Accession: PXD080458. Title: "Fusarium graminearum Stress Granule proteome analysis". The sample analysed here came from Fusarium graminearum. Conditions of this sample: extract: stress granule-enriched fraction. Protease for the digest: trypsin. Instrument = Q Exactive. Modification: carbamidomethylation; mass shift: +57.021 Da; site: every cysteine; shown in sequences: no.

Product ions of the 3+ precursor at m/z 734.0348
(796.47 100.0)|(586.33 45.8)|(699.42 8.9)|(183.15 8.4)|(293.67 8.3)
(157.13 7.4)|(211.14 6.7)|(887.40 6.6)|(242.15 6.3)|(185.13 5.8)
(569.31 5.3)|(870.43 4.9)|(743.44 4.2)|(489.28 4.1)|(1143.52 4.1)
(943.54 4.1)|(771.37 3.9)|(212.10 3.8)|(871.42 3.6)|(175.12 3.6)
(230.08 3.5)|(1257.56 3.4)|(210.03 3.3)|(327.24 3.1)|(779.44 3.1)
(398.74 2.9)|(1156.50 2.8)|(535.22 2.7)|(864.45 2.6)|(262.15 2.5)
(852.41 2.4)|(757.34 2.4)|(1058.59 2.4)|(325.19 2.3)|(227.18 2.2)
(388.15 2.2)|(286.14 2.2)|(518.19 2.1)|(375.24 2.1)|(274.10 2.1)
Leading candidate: ALGLDGDEVSADNFPLPNLSR (0.99)
Mods: none | Molecular formula: C95H150N26O34 | Precursor error: +0.8 ppm | Explained intensity: 86% | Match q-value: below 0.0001 | Residues the ladder does not order: A1-L2, L4-V9, S10-D12
Peak labels:
y1: 175.12
y2: 262.15
y3: 375.24
y4: 489.28
y5: 586.33
y5++: 293.67
y6: 699.42
y7: 796.47
y7++: 398.74
y8: 943.54
b2: 185.13
b3: 242.15
b9: 870.43
b12: 1143.52
b13: 1257.56
y5-NH3: 569.31
y7-NH3: 779.44
b9-H2O: 852.41
a2: 157.13
int PL-CO: 183.15
int PL: 211.14
int PN: 212.10
int DN: 230.08
int SAD: 274.10
int GLD: 286.14
int LPN: 325.19
int SADN: 388.15